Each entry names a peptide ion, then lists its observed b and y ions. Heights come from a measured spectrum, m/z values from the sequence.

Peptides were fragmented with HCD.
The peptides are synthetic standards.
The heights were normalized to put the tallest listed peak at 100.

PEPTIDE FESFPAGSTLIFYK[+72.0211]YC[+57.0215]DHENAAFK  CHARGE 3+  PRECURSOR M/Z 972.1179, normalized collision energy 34
147.113 / 16 y1, 183.113 / 3 y3++, 277.118 / 100 b2, 294.181 / 17 y2, 364.150 / 40 b3,
365.218 / 8 y3, 436.255 / 11 y4, 466.217 / 3 y8++, 550.298 / 9 y5, 679.341 / 10 y6,
816.400 / 19 y7, 931.427 / 6 y8

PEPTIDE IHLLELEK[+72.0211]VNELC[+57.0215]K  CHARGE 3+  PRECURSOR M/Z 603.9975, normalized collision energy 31
147.113 / 100 y1, 251.150 / 46 b2, 303.684 / 3 b5++, 307.143 / 4 y2, 364.234 / 48 b3,
381.694 / 8 y6++, 477.318 / 18 b4, 481.752 / 13 y7++, 606.361 / 45 b5, 631.361 / 2 b10++,
719.445 / 41 b6, 848.488 / 79 b7, 962.498 / 6 y7, 1048.604 / 17 b8, 1147.672 / 3 b9

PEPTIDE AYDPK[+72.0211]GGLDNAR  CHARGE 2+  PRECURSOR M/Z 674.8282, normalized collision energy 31
175.119 / 30 y1, 235.108 / 16 b2, 246.156 / 3 y2, 323.169 / 1 y6++, 350.135 / 9 b3,
360.199 / 11 y3, 381.177 / 2 b7++, 447.187 / 2 b4, 451.738 / 5 y8++, 475.226 / 5 y4,
495.232 / 1 b9++, 500.265 / 100 y9++, 557.778 / 9 y10++, 588.310 / 7 y5, 639.310 / 2 y11++,
645.331 / 14 y6, 647.304 / 1 b5, 702.353 / 57 y7, 704.325 / 1 b6, 902.469 / 9 y8,
999.522 / 46 y9, 1103.500 / 1 b10, 1114.549 / 5 y10, 1174.537 / 1 b11

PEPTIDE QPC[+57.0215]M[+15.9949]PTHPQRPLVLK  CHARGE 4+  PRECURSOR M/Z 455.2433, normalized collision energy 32
147.113 / 62 y1, 226.119 / 19 b2, 260.197 / 9 y2, 317.543 / 8 y8+++, 359.265 / 2 y3,
363.229 / 4 y9+++, 363.255 / 2 y6++, 386.149 / 1 b3, 427.285 / 2 y7++, 429.263 / 28 y11+++,
475.811 / 100 y8++, 478.275 / 14 y12+++, 487.236 / 1 b12+++, 531.618 / 5 y13+++, 544.340 / 23 y9++,
569.402 / 3 y5, 594.864 / 18 y10++, 643.391 / 47 y11++, 716.908 / 1 y12++, 853.562 / 2 y7,
950.615 / 14 y8

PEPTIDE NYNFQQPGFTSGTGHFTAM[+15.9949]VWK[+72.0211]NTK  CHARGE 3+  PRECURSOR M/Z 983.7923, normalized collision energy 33
147.113 / 12 y1, 181.605 / 23 y3++, 248.160 / 12 y2, 278.114 / 100 b2, 362.203 / 35 y3,
392.156 / 49 b3, 539.225 / 31 b4, 562.320 / 31 y4, 667.283 / 6 b5, 748.399 / 34 y5,
847.467 / 11 y6, 927.446 / 7 y16++, 1029.491 / 15 y18++, 1078.017 / 86 y19++, 1166.587 / 18 y9,
1313.656 / 13 y10, 1507.736 / 10 y12, 1665.805 / 7 y14, 1752.837 / 9 y15

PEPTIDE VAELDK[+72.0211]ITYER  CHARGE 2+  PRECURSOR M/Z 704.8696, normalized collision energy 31
171.113 / 100 b2, 175.119 / 45 y1, 300.155 / 60 b3, 304.162 / 11 y2, 341.182 / 1 y5++,
413.239 / 3 b4, 441.240 / 2 y6++, 467.225 / 28 y3, 498.753 / 5 y7++, 528.266 / 6 b5,
555.295 / 4 y8++, 568.273 / 95 y4, 619.817 / 1 y9++, 655.335 / 2 y10++, 681.357 / 77 y5,
728.383 / 5 b6, 841.467 / 1 b7, 881.473 / 49 y6, 996.500 / 90 y7, 1109.584 / 53 y8,
1238.626 / 35 y9, 1309.663 / 20 y10

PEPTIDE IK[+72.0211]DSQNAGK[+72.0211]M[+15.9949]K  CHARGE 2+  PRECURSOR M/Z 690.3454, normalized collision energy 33
294.148 / 23 y2, 314.207 / 48 b2, 429.234 / 27 b3, 551.286 / 30 y4, 622.323 / 22 y5,
633.803 / 13 y10++, 736.366 / 17 y6, 864.424 / 11 y7, 951.456 / 46 y8, 1066.483 / 100 y9,
1266.599 / 15 y10

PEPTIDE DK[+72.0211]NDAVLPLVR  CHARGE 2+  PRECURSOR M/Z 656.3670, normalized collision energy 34
175.119 / 100 y1, 274.187 / 18 y2, 316.150 / 29 b2, 430.193 / 9 b3, 484.324 / 56 y4,
545.220 / 7 b4, 597.408 / 37 y5, 696.477 / 25 y6, 767.514 / 33 y7, 882.541 / 27 y8,
996.584 / 50 y9